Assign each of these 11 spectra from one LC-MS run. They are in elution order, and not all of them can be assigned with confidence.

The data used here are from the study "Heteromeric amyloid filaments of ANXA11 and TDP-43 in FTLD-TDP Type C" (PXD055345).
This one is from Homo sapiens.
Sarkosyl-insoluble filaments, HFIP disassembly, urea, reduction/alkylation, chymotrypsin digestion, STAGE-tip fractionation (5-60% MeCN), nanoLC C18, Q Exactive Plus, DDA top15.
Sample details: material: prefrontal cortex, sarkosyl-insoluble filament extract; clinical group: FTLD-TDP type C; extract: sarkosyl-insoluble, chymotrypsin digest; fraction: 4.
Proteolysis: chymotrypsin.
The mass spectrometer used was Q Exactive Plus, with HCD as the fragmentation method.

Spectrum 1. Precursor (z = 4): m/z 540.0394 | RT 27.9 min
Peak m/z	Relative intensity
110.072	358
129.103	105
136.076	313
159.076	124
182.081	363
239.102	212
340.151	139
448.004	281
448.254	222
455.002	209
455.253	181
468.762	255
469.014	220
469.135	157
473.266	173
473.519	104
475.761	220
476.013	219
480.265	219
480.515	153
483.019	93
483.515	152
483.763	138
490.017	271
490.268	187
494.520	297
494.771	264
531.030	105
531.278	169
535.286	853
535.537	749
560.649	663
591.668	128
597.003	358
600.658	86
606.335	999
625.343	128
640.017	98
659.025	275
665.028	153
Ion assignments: 182.081 y1 | 239.102 y2 | 340.151 y3 | 560.649 b15³⁺ | 606.335 b16³⁺ | 640.017 b17³⁺ | 659.025 b18³⁺ | 535.286 prec-H2O⁴⁺ | 535.537 prec-NH3⁴⁺ | 159.076 internal TG | 110.072 imm H | 136.076 imm Y
Assignment: KTREGNVRVSRELPGHTGY as its M+1 isotope - 0.60; another sequence or form - 0.40

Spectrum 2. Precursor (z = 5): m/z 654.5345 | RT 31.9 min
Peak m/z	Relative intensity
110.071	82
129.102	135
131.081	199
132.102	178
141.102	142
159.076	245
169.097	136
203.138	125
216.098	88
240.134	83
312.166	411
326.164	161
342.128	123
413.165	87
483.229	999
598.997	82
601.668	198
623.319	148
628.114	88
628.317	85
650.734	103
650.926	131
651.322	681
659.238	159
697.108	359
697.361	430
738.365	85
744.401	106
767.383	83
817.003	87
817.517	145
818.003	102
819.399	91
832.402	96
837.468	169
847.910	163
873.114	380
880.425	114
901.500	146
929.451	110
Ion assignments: 132.102 y1 | 203.138 y2 | 873.114 y29³⁺ | 483.229 b5 | 651.322 b7 | 326.164 b7²⁺ | 819.399 b17²⁺ | 847.910 b18²⁺ | 738.365 b15-H2O²⁺ | 650.734 prec-H2O⁵⁺ | 650.926 prec-NH3⁵⁺ | 131.081 internal AS-CO | 141.102 internal PA-CO | 159.076 internal AS | 169.097 internal PA
Assignment: GGPRDPAPEKSRASSSGGSGGGSGGRVPKSASVSAL as its M+1 isotope - 0.60; another sequence or form - 0.40

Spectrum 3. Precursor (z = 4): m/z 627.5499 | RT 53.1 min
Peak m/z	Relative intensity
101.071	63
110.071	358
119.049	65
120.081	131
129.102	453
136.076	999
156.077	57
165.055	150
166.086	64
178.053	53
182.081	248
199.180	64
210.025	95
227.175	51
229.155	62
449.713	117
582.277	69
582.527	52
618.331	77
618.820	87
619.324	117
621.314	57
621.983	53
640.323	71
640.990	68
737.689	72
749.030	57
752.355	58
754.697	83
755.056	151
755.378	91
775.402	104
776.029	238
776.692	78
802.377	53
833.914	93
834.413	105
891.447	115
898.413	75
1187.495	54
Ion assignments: 182.081 y1 | 898.413 b7 | 449.713 b7²⁺ | 891.447 b15²⁺ | 640.323 b16³⁺ | 737.689 b18³⁺ | 101.071 imm Q | 110.071 imm H | 136.076 imm Y
Assignment: IRTHM(ox)QDLKDVTNNVHYENY as its M+1 isotope - 0.85; another sequence or form - 0.15
PTMs: oxidation on M5 | Chemical formula: C107H164N32O36S | Order not shown by the fragments: I1-D7, L8-V15, Y17-E18

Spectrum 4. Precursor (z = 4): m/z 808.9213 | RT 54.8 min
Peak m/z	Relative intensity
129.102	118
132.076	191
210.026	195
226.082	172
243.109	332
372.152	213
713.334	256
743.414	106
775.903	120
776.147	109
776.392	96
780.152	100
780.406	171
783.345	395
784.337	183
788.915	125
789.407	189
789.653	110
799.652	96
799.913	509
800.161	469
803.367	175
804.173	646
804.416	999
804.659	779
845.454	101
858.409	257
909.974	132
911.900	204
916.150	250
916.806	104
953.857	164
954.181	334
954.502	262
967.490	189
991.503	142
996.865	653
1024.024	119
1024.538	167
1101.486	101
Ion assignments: 788.915 y14²⁺ | 845.454 y15²⁺ | 909.974 y16²⁺ | 967.490 y17²⁺ | 1024.024 y18²⁺ | 954.181 y25³⁺ | 780.152 y27⁴⁺ | 243.109 b2 | 372.152 b3 | 991.503 b26³⁺ | 743.414 y6-NH3 | 780.406 y14-NH3²⁺ | 226.082 b2-NH3 | 804.173 prec-H2O⁴⁺ | 804.416 prec-NH3⁴⁺
Assignment: NQELN(deam)ETRAKLDELSAKRETSGEKSRQL as its M+1 isotope - 0.45; NQELNETRAKLDELSAKRETSGEKSRQL as its M+2 isotope - 0.40
Deamidation and a 13C precursor both add about 1 Da.

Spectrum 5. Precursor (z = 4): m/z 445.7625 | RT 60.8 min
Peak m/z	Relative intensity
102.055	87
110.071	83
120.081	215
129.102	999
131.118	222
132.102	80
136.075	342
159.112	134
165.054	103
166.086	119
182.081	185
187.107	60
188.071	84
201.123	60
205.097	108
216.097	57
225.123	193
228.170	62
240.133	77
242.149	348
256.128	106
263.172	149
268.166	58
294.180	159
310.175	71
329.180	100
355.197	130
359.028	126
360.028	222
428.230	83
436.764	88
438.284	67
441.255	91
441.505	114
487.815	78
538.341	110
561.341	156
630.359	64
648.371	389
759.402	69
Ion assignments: 182.081 y1 | 310.175 y2 | 240.133 b2-H2O | 441.255 prec-NH3⁴⁺ | 102.055 imm E | 136.075 imm Y | 441.505 prec-NH3⁴⁺+i
Assignment: KEKALSVETEKLLKY as its M+1 isotope - 0.60; another sequence or form - 0.40

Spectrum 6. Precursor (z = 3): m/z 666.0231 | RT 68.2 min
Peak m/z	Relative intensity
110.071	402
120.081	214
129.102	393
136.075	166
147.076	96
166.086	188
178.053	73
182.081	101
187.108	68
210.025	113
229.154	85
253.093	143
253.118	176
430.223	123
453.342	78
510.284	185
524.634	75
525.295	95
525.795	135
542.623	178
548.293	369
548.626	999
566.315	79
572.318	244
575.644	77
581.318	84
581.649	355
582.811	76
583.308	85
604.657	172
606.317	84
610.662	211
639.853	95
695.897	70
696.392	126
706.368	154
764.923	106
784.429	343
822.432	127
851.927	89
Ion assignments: 166.086 y1 | 253.118 y2 | 784.429 b8 | 525.295 b10²⁺ | 582.811 b11²⁺ | 695.897 b13²⁺ | 110.071 imm H | 120.081 imm F | 525.795 b10²⁺+i | 583.308 b11²⁺+i | 696.392 b13²⁺+i
Assignment: VARSIAADHKDLIHDVSF as its M+2 isotope - 0.90
PTMs: none | Chemical formula: C88H140N26O27 | Order not shown by the fragments: V1-D8, H9-K10, H14-V16

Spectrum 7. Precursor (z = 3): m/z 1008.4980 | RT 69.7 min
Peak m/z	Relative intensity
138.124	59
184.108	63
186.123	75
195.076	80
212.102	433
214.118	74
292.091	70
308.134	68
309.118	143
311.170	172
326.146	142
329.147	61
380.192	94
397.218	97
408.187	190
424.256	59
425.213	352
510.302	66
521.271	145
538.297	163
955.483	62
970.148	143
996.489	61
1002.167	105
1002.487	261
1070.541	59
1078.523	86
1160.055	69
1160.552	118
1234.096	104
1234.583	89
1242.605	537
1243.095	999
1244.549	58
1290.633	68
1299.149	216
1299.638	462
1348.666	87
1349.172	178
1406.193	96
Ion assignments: 329.147 y2 | 955.483 y8 | 1242.605 y21²⁺ | 1299.149 y22²⁺ | 1348.666 y23²⁺ | 212.102 b2 | 326.146 b3 | 425.213 b4 | 538.297 b5 | 1290.633 y22-NH3²⁺ | 195.076 b2-NH3 | 308.134 b3-H2O | 309.118 b3-NH3 | 408.187 b4-NH3 | 521.271 b5-NH3 | 184.108 a2 | 397.218 a4 | 510.302 a5 | 186.123 internal GK | 214.118 internal NV | 311.170 internal PNV | 424.256 internal PNVL | 1349.172 y23²⁺+i
Assignment: NPNVLPVQC(cam)TGKRDEDKDKVGNVEYF as its M+2 isotope - 0.60; another sequence or form - 0.40

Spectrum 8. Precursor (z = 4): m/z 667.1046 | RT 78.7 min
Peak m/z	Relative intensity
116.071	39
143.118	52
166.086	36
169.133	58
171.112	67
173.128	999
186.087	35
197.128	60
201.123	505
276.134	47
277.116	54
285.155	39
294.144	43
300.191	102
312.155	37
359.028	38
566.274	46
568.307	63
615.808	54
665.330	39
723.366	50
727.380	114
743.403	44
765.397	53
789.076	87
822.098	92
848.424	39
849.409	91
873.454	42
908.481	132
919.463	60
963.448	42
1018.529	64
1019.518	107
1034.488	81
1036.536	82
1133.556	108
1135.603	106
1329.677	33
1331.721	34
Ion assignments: 166.086 y1 | 294.144 y2 | 723.366 y6 | 908.481 y8 | 1036.536 y9 | 1135.603 y10 | 568.307 y10²⁺ | 1331.721 y12 | 873.454 y16²⁺ | 727.380 y20³⁺ | 789.076 y22³⁺ | 822.098 y23³⁺ | 201.123 b2 | 300.191 b3 | 765.397 b15²⁺ | 276.134 y2-H2O | 277.116 y2-NH3 | 1018.529 y9-H2O | 1019.518 y9-NH3 | 173.128 a2 | 143.118 internal VA-CO | 169.133 internal PV-CO | 171.112 internal VA | 186.087 internal AN | 197.128 internal PV | 285.155 internal VAN | 312.155 internal VDP
Assignment: SLVANPSHLEAVDPVVQGKTKAEQF as its M+1 isotope - 0.90
PTMs: none | Chemical formula: C118H190N32O38 | Order not shown by the fragments: S1-L2, A4-N5, P6-L9, E10-D13, P14-V15, G18-K19, T20-E23

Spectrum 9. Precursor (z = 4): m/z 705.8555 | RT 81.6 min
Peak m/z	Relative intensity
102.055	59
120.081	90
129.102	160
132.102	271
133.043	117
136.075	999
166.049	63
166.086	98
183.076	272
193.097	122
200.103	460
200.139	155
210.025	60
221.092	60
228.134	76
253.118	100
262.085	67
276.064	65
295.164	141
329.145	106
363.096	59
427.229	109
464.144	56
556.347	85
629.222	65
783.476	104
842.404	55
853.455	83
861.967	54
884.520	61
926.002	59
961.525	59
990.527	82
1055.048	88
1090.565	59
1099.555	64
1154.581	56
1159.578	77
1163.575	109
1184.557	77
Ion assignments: 132.102 y1 | 295.164 y2 | 200.103 b2 | 329.145 b3 | 1154.581 b11 | 961.525 b18²⁺ | 183.076 b2-NH3 | 193.097 internal GY-CO | 200.139 internal KA | 221.092 internal GY | 102.055 imm E | 133.043 imm C(cam) | 136.075 imm Y
Assignment: AQEAEAARVDLQKKAQALQEEC(cam)GYL as its M+1 isotope - 0.90
PTMs: carbamidomethylation on C22 | Chemical formula: C119H195N35O42S | Order not shown by the fragments: A1-Q2, A4-L11, Q12-L18, Q19-G23

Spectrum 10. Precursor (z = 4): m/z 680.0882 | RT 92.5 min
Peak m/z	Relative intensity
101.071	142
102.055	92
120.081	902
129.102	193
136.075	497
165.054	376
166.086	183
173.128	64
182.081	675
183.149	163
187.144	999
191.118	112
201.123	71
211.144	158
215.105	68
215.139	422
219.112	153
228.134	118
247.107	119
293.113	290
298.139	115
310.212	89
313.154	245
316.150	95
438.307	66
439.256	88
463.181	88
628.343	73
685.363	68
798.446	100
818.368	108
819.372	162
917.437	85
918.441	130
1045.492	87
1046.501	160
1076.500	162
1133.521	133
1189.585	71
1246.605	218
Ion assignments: 182.081 y1 | 215.139 b2 | 293.113 y2-H2O | 187.144 a2 | 173.128 internal TV-CO | 183.149 internal PI-CO | 201.123 internal TV | 211.144 internal PI | 228.134 internal IN | 298.139 internal VDT-H2O | 310.212 internal PIV | 316.150 internal VDT | 438.307 internal KPIV | 439.256 internal PIVE | 101.071 imm Q | 102.055 imm E | 120.081 imm F | 136.075 imm Y
Assignment: TIVDTVGFGDQINKDDSYKPIVEY as its M+1 isotope - 0.55; another sequence or form - 0.45

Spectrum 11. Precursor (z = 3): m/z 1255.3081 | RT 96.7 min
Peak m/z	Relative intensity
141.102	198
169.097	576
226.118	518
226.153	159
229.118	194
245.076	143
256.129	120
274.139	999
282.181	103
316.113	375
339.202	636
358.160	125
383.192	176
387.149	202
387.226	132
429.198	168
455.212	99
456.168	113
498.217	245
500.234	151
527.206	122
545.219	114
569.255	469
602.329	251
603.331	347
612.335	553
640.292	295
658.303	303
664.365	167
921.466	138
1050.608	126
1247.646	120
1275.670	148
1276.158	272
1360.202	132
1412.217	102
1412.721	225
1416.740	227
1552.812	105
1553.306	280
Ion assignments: 274.139 y3 | 387.226 y4 | 612.335 y6 | 1412.217 y27²⁺ | 1552.812 y30²⁺ | 229.118 b2 | 358.160 b3 | 429.198 b4 | 500.234 b5 | 658.303 b7 | 256.129 y3-H2O | 569.255 b6-H2O | 640.292 b7-H2O | 921.466 b10-H2O | 282.181 internal PAI | 316.113 internal DEA | 339.202 internal LPQ | 383.192 internal PEGV | 387.149 internal DEAA | 1412.721 y27²⁺+i | 1553.306 y30²⁺+i
Assignment: LDEAASAPAIPEGVPTDTKNKDGVLVDEFGLPQIPAS as its M+2 isotope - 0.80; LDEAASAPAIPEGVPTDTKN(deam)KDGVLVDEFGLPQIPAS as its M+1 isotope - 0.10
Deamidation and a 13C precursor both add about 1 Da.